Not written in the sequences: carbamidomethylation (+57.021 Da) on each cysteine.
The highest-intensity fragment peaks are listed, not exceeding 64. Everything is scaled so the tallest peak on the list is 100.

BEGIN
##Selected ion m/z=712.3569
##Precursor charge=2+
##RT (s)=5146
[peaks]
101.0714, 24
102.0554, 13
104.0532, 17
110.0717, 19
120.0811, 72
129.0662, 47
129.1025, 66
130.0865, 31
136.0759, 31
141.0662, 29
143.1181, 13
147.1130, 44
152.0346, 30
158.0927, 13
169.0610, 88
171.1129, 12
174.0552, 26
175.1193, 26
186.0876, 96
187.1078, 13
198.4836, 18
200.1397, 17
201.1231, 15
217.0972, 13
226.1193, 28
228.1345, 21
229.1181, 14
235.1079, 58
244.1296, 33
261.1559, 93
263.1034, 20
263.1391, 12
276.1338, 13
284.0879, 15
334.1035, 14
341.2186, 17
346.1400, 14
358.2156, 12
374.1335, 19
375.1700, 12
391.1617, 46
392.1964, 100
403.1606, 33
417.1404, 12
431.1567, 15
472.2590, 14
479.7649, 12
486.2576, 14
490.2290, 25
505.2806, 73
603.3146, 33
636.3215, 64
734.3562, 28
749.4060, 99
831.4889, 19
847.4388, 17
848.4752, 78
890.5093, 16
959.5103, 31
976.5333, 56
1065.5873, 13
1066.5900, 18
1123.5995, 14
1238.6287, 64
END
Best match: GQN(deam)FQVLMIMNK (prob. 0.99)
Molecular formula: C62H102N16O18S2; Calculated mass: 1422.6999 Da; Mass error: -0.5 ppm; Explained intensity: 70%; Cleavages seen: 10 of 11; From protein: Protein-glutamine gamma-glutamyltransferase E (TGM3, Q08188); Organism: Homo sapiens; Observed mass: 1422.699 Da
Ion assignments: y3 at 392.20 | y6 at 749.41 | b2 at 186.09 | y2 at 261.16 | b2-NH3 at 169.06 | y7 at 848.48 | y4 at 505.28 | imm. F at 120.08 | y1-H2O at 129.10 | y10 at 1238.63 | y5 at 636.32 | int. N(deam)F-CO at 235.11 | y8 at 976.53 | int. QN(deam)F at 391.16 | y1 at 147.11 | y2-NH3 at 244.13 | y8-NH3 at 959.51 | y1-NH3 at 130.09 | int. N(deam)FQV at 490.23 | imm. Q at 101.07 | int. QV at 228.13 | int. N(deam)F at 263.10 | int. QV-CO at 200.14 | int. QVL at 341.22 | imm. M at 104.05 | b3-NH3 at 284.09 | b4-NH3 at 431.16 | y9 at 1123.60 | int. QVLM at 472.26 | a2 at 158.09 | int. FQ at 276.13 | int. LMI at 358.22 | y3-NH3 at 375.17

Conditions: Sampled organism(s): Homo sapiens. Proteins were proteolysed with trypsin. Fragmentation = HCD.